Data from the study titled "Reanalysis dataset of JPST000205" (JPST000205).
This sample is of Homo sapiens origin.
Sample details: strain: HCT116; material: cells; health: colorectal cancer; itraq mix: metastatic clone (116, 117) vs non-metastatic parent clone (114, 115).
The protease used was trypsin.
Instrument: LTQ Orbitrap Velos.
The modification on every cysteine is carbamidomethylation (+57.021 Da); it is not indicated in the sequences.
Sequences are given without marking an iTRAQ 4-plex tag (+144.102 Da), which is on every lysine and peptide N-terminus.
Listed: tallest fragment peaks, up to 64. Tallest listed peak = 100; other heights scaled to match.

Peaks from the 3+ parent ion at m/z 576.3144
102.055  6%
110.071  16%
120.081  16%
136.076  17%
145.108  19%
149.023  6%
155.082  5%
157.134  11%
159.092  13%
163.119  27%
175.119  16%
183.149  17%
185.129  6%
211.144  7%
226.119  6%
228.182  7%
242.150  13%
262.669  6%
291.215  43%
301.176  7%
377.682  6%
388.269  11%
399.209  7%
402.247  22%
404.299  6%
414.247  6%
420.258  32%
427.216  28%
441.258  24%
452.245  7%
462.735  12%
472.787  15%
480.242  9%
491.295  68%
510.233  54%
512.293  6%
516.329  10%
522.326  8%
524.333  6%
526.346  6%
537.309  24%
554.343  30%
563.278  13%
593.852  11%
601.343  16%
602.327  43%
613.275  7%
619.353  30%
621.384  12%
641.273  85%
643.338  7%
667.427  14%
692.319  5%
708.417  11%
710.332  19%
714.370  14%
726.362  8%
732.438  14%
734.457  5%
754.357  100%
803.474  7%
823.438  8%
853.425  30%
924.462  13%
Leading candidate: YSDMIVAAIQAEK
Assignment confidence: 99%
Other candidates: -
PTMs: only the fixed ones
Backbone bonds with an ion: 10 of 12
Protein: Histone H1.0 (H1-0, P07305)
Residues the ladder does not order: Y1-D3
Peak identities:
291.215,y(1)
420.258,y(2)
491.295,y(3)
619.353,y(4)
732.438,y(5)
803.474,y(6)
510.233,b(3)
641.273,b(4)
754.357,b(5)
853.425,b(6)
924.462,b(7)
402.247,y(2)-H2O
601.343,y(4)-H2O
602.327,y(4)-NH3
301.176,y(4)-H2O^2+
613.275,a(4)
726.362,a(5)
157.134,internal AI-CO
185.129,internal AI
242.150,internal IQ
102.055,Imm-E
136.076,Imm-Y
145.108,whole tag